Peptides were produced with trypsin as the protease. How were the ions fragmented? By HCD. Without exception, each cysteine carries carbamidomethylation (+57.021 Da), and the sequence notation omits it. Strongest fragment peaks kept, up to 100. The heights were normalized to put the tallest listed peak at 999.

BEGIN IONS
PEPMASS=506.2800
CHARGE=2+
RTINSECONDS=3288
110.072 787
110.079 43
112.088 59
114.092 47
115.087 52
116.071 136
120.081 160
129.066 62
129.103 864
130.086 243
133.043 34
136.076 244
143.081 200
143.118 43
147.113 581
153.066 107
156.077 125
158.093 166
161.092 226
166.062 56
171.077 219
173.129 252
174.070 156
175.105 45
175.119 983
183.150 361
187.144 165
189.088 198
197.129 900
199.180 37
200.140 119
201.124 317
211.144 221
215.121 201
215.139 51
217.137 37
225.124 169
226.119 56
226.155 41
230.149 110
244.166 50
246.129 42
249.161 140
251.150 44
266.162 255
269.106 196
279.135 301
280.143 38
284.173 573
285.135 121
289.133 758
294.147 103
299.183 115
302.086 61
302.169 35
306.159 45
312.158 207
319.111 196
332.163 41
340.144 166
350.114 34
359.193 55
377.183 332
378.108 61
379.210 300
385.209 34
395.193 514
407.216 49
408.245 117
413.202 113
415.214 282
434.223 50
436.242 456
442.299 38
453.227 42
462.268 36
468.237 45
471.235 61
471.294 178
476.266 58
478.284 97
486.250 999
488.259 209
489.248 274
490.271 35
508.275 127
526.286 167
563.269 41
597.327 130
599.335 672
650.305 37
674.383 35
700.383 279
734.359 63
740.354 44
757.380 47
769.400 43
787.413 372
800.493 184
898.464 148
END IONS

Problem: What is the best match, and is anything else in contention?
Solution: (pyro)-QLSTLTTHK
Certainty: 99%
Close rivals: none

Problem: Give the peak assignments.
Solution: 110.072 (imm(H)); 129.103 (y1-H2O); 130.086 (y1-NH3); 147.113 (y1); 197.129 (a2); 225.124 (b2); 266.162 (y2-H2O); 284.173 (y2); 294.147 (b3-H2O); 302.169 (int LST); 312.158 (b3); 385.209 (y7-H2O++); 395.193 (b4-H2O); 413.202 (b4); 508.275 (b5-H2O); 526.286 (b5)

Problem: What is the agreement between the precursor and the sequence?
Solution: By calculation the m/z is 506.2771, which means an error of +5.7 ppm.

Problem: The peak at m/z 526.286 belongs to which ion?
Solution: At m/z 526.286 the ion is b5, which denotes the first 5 residues (QLSTL), charge 1+.